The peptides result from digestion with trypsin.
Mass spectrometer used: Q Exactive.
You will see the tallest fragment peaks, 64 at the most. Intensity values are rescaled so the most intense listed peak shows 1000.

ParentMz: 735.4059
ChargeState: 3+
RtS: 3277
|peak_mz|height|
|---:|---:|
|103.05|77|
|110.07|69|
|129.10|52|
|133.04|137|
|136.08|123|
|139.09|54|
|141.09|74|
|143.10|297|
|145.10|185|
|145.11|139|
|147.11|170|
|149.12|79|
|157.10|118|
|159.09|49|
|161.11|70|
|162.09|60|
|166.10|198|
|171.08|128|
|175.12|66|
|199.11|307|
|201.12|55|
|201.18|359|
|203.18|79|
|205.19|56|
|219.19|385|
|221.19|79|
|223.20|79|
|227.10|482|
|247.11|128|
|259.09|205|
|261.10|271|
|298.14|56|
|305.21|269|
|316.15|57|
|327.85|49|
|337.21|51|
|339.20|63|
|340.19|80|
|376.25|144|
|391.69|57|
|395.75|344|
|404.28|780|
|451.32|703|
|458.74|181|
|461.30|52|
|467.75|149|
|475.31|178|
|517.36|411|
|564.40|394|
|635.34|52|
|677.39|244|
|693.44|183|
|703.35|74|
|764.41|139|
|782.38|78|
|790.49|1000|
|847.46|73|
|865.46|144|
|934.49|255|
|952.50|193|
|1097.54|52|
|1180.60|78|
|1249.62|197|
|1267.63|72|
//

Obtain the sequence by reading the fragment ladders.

In neutral form, the 3+ precursor at m/z 735.4059 has a mass of 2203.196 Da.

y ions: C-terminus first, starting mass water plus a proton (19.018):
y1 451.32: +432.30 = K(+304.21)
y2 564.40: +113.08 = L/I
y3 693.44: +129.04 = E
y4 790.49: +97.05 = P
From the last y ion to the whole peptide (MH+): 1413.71 = a gap that this step does not resolve

b ladder (N-terminus first), start = proton (1.007):
b1 404.28: +403.27 = V with the terminal +304.21
b2 517.36: +113.08 = L/I
b3 677.39: +160.03 = C(+57.02)
b4 764.41: +87.02 = S
b5 865.46: +101.05 = T
b6 952.50: +87.04 = S
b8 1180.60: +228.10 = tentatively D + L/I, or E + V, or M + P, or N + N, order unknown
b9 1267.63: +87.03 = S

Given the precursor mass, the b ion at 1267.63 and the y ion at 790.49 break bonds that are 147.09 apart: F

The steps fix [iTRAQ8plex]-VLC[Carbamidomethyl]STS[gap 228.10]SFPELK[iTRAQ8plex], where a mass stands for residues that they leave open. Mass does not tell L from I, so L stands for either.

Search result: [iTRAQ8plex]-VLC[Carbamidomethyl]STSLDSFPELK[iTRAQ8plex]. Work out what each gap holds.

Gap 228.10 -> LD (228.111)
The peptide's calculated mass is 2203.202 Da.

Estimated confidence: 99%
Explained peaks: imm. C(cam) = 133.04; PE internal = 227.10; SLD-H2O internal = 298.14; tag ion = 305.21; SLD internal = 316.15; PEL internal = 340.19; y(4)++ = 395.75; b(1) = 404.28; y(1) = 451.32; b(2) = 517.36; y(2) = 564.40; b(3) = 677.39; y(3) = 693.44; b(4) = 764.41; y(4) = 790.49; b(5)-H2O = 847.46; b(5) = 865.46; b(6)-H2O = 934.49; b(6) = 952.50; b(8) = 1180.60; b(9)-H2O = 1249.62; b(9) = 1267.63